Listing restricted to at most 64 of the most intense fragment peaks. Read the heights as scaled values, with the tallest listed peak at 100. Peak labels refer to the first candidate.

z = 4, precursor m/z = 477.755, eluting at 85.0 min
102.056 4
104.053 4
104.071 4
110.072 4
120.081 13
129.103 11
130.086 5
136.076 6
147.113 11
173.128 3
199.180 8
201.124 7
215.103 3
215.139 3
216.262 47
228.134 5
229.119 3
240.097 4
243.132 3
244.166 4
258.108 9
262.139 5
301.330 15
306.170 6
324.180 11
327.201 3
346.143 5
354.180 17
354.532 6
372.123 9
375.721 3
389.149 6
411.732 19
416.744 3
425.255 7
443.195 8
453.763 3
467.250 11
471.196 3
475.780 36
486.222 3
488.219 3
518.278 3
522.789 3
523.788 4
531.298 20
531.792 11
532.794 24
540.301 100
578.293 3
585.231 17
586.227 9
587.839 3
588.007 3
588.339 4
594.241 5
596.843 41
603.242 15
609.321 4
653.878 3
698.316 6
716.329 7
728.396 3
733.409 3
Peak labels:
| m/z | ion |
|---|---|
| 147.113 | y1 |
| 375.721 | y6 2+ |
| 425.255 | y7 2+ |
| 475.780 | y8 2+ |
| 540.301 | y9 2+ |
| 596.843 | y10 2+ |
| 258.108 | b2 |
| 389.149 | b3 |
| 488.219 | b4 |
| 603.242 | b5 |
| 716.329 | b6 |
| 129.103 | y1-H2O |
| 130.086 | y1-NH3 |
| 733.409 | y6-NH3 |
| 416.744 | y7-NH3 2+ |
| 531.298 | y9-H2O 2+ |
| 531.792 | y9-NH3 2+ |
| 587.839 | y10-H2O 2+ |
| 240.097 | b2-H2O |
| 372.123 | b3-NH3 |
| 471.196 | b4-NH3 |
| 585.231 | b5-H2O |
| 698.316 | b6-H2O |
| 173.128 | int. TV-CO |
| 201.124 | int. TV |
| 215.103 | int. VD |
| 215.139 | int. IE-CO |
| 229.119 | int. DI |
| 243.132 | int. IE |
| 346.143 | int. MVD |
| 102.056 | immonium E |
| 104.053 | immonium M |
| 136.076 | immonium Y |
| 588.339 | y10-H2O 2+ isotope |
Possible sequences: {"QEMVDIIETVYRGARK": 0.99}
Bond coverage: 10 of 15
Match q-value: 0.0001
Protein match: Thioredoxin-like protein 4A (Txnl4a, P83877)
Position in protein: 110-125
Measured neutral mass: 1906.991 Da
Residues whose order the peaks leave open: Q1-E2, Y11-R15

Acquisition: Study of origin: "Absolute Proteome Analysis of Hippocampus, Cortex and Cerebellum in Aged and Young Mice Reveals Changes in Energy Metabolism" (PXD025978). The biological material was derived from Mus musculus. Experimental condition: strain: C57BL/10J; extract: SDS lysate, MED FASP LysC and trypsin digest. Enzymatic digestion was performed using trypsin. Tandem mass spectra were obtained on Q Exactive HF by means of HCD fragmentation.